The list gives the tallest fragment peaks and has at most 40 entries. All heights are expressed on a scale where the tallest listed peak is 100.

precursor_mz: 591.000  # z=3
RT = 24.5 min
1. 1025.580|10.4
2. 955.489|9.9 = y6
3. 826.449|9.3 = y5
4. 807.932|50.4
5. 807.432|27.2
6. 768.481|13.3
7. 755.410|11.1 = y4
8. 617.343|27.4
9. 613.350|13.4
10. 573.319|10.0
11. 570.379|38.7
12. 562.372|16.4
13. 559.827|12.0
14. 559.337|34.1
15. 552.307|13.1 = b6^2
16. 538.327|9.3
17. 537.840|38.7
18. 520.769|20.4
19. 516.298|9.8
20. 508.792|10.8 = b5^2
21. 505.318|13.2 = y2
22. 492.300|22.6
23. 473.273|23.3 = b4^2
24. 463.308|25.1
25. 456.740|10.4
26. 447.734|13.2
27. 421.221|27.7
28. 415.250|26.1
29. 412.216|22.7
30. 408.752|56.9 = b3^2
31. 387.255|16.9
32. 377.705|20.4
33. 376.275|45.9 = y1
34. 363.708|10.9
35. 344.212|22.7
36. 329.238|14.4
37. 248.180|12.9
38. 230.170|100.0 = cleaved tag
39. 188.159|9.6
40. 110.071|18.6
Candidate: (tmt)-K(tmt)NDEASYEK(tmt) (99%)
PTMs: a TMT 6/10/11-plex tag on the N-terminus, a TMT 6/10/11-plex tag on K1 and a TMT 6/10/11-plex tag on K9 | Chemical formula: C69[13C]12H130N15[15N]3O25 | Calculated mass: 1769.9768 Da | Intensity explained: 33% | Bonds covered: 6 of 8 | Measured neutral mass: 1769.978 Da | Order not fixed by the main ion series: K1-D3

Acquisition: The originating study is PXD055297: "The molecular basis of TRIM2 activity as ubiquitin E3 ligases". The study's record names Homo sapiens and Mus musculus. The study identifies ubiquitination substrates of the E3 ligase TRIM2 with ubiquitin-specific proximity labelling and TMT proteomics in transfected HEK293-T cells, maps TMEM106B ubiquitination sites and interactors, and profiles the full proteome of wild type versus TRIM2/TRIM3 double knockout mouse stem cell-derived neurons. Enzyme used for proteolysis: trypsin. For these spectra the fragmentation method was HCD.